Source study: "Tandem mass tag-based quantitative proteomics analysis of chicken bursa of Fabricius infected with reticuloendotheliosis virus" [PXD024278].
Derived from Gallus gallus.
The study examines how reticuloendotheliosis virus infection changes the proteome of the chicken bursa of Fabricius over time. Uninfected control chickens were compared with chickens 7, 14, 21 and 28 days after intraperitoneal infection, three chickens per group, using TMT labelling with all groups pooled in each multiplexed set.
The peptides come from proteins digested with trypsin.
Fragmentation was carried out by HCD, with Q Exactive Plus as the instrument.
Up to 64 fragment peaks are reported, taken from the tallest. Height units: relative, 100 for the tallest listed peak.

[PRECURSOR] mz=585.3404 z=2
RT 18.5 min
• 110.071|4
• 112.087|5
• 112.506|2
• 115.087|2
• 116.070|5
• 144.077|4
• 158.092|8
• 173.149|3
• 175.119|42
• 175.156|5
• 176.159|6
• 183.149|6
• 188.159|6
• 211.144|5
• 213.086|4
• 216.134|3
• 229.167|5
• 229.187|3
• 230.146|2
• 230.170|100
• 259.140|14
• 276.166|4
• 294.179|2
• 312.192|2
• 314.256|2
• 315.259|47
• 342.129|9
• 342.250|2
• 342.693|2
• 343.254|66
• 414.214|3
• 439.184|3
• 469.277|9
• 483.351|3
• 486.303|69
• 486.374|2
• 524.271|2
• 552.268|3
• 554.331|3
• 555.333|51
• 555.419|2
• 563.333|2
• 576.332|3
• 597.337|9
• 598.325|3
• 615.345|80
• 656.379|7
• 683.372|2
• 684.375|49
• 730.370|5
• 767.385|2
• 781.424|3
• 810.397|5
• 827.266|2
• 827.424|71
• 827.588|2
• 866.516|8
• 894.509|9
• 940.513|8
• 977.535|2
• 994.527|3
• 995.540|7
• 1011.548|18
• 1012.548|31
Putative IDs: {"[+229.1629]-LPDEPITR": "99%"}
Precursor error: +0.7 ppm
Bond coverage: 7 of 7
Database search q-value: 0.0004
Residues the ladder does not order: none
Marked peaks: 230.170: tag ion, 615.345: y5, 827.424: y7, 486.303: y4, 343.254: b1, 555.333: b3, 684.375: b4, 315.259: a1, 175.119: y1, 259.140: y2-NH3, 342.129: int. PDE, 469.277: y4-NH3, 894.509: b6, 597.337: y5-H2O, 866.516: a6, 158.092: y1-NH3, 656.379: a4, 183.149: int. PI-CO, 112.087: imm. R-NH3, 730.370: y6, 810.397: y7-NH3, 211.144: int. PI, 276.166: y2, 213.086: int. PD, 781.424: b5, 439.184: int. PDEP, 414.214: y7++, 576.332: p-H2O++, 552.268: int. PDEPI, 312.192: int. PIT, 294.179: int. PIT-H2O